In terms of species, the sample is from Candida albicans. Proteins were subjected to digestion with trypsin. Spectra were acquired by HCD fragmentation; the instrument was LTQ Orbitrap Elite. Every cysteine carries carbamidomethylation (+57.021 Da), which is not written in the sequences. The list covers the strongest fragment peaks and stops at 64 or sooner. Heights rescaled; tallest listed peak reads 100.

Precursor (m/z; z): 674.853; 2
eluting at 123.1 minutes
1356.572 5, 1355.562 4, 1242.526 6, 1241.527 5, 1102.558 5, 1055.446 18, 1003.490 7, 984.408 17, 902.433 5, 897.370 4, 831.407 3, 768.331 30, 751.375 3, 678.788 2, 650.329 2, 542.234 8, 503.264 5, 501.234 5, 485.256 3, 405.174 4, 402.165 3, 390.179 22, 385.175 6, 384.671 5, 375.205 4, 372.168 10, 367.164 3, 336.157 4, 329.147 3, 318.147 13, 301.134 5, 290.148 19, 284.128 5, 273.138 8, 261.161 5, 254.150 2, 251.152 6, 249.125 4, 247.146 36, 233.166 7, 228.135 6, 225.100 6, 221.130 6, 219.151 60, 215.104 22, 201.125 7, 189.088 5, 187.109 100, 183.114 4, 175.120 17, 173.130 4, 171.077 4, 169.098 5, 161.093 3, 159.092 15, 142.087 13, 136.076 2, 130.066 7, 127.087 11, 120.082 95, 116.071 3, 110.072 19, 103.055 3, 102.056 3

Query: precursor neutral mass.
1347.691 Da, i.e. (m/z − 1.00728) × 2.

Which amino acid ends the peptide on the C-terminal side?
The residue is phenylalanine (F).

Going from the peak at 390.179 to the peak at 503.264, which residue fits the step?
It works out to 113.085, which fits leucine or isoleucine (L/I) (residue mass 113.084).

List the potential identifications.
{"FVVTANDVIHSF": 0.99}

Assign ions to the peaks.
{"110.072": "Imm-H", "120.082": "Imm-F", "219.151": "a(2)", "247.146": "b(2)", "329.147": "internal-NDV", "372.168": "y(3)-H2O", "390.179": "y(3)", "402.165": "internal-TAND", "485.256": "y(4)-H2O", "503.264": "y(4)", "831.407": "y(7)", "1003.490": "y(9)", "1102.558": "y(10)"}

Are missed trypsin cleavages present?
The peptide contains none.

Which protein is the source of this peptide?
Cytochrome c oxidase subunit 2 (COX2, Q9B8D8), residues 166 to 177.

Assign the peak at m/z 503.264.
The peak at m/z 503.264 is the ion y(4), which here means the last 4 residues (IHSF), charge 1+.

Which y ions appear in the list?
y3, y4, y7, y9 and y10.